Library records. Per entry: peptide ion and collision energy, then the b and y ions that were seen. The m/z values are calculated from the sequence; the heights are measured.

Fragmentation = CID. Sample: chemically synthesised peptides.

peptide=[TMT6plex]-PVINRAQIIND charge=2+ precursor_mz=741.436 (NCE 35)
248.0877 4 y2
327.2230 1 b1
361.1718 1 y3
405.2634 3 b5 2+
415.2299 1 y7 2+
426.2914 9 b2
440.7820 2 b6 2+
472.2514 2 y8 2+
474.2558 2 y4
504.8112 19 b7 2+
528.7935 4 y9 2+
539.3754 10 b3
561.3533 30 b8 2+
578.3276 3 y10 2+
602.3144 4 y5
617.8953 94 b9 2+
653.4184 13 b4
673.3515 8 y6
674.9167 100 b10 2+
809.5195 4 b5
829.4526 5 y7
880.5566 2 b6
943.4955 7 y8
1008.6152 7 b7
1056.5796 8 y9
1121.6992 7 b8
1155.6481 3 y10
1234.7833 9 b9

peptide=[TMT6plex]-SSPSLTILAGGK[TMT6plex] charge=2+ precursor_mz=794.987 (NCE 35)
317.2022 25 b1
376.2757 39 y1
404.2343 47 b2
433.2972 20 y2
490.3187 86 y3
501.2870 1 b3
544.8475 5 y9 2+
561.3558 90 y4
588.3190 21 b4
593.3738 3 y10 2+
674.4398 96 y5
701.4031 38 b5
787.5239 31 y6
802.4508 34 b6
888.5716 58 y7
915.5349 58 b7
1001.6556 15 y8
1028.6189 67 b8
1088.6876 12 y9
1099.6560 55 b9
1156.6775 12 b10
1185.7405 100 y10
1213.6990 14 b11
1272.7725 28 y11

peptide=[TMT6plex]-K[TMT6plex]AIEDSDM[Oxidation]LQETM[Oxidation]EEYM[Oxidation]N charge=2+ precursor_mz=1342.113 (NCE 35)
443.1595 2 y3
587.4281 12 b1
658.4652 7 b2
739.4023 2 b9 2+
771.5493 17 b3
803.4316 3 b10 2+
848.2801 3 y6
867.9528 10 b11 2+
900.5919 20 b4
918.4767 10 b12 2+
949.3278 5 y7
991.9944 8 b13 2+
1015.6188 100 b5
1056.5156 27 b14 2+
1078.3704 3 y8
1102.6509 7 b6
1121.0370 24 b15 2+
1202.5686 39 b16 2+
1206.4290 3 y9
1217.6777 63 b7
1276.0863 27 b17 2+
1364.7131 7 b8
1466.5483 3 y11
1477.7972 17 b9
1605.8558 24 b10
1668.6074 7 y13
1734.8984 20 b11
1835.9460 7 b12
1982.9814 2 b13

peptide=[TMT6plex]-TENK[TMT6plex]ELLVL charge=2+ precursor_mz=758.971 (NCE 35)
344.2544 5 y3
460.2605 3 b2
466.2843 3 b4 2+
529.3445 1 y7 2+
530.8056 21 b5 2+
574.3034 2 b3
587.3476 39 b6 2+
643.8896 100 b7 2+
693.4238 42 b8 2+
943.6389 1 y6
1057.6819 3 y7
1173.6880 1 b6
1186.7245 1 y8
1286.7720 1 b7

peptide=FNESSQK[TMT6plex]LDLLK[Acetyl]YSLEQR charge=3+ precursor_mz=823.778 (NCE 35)
262.1186 1 b2
273.1557 2 y4 2+
303.1775 9 y2
316.6718 1 y5 2+
391.1612 2 b3
398.2034 1 y6 2+
432.2201 21 y3
478.1932 2 b4
483.2562 4 y7 2+
525.7745 3 b7 2+
539.7982 4 y8 2+
545.3042 22 y4
565.2253 4 b5
582.3165 7 b8 2+
596.3402 2 y9 2+
632.3362 47 y5
639.8300 13 b9 2+
653.8537 3 y10 2+
693.2839 5 b6
696.3721 22 b10 2+
710.3958 6 y11 2+
752.9141 11 b11 2+
795.3995 100 y6
837.9669 24 b12 2+
889.0247 11 y12 2+
919.4985 35 b13 2+
953.0540 6 y13 2+
963.0145 25 b14 2+
965.5051 43 y7
996.5700 20 y14 2+
1019.5566 15 b15 2+
1040.0861 22 y15 2+
1050.5417 3 b7
1078.5891 25 y8
1084.0779 8 b16 2+
1104.6073 11 y16 2+
1148.1072 12 b17 2+
1161.6288 1 y17 2+
1163.6259 2 b8
1191.6732 10 y9
1278.6527 4 b9
1306.7002 10 y10
1391.7368 3 b10
1419.7842 4 y11
1504.8209 2 b11

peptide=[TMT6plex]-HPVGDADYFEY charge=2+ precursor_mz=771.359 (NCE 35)
311.1237 2 y2
367.2291 6 b1
368.2030 1 b5 2+
458.1922 2 y3
542.7667 28 b8 2+
563.3503 7 b3
616.3009 19 b9 2+
620.3718 2 b4
621.2555 2 y4
680.8222 100 b10 2+
735.3987 5 b5
736.2825 2 y5
806.4358 6 b6
807.3196 1 y6
921.4628 11 b7
922.3465 3 y7
979.3680 2 y8
1084.5261 15 b8
1175.4891 5 y10
1231.5945 9 b9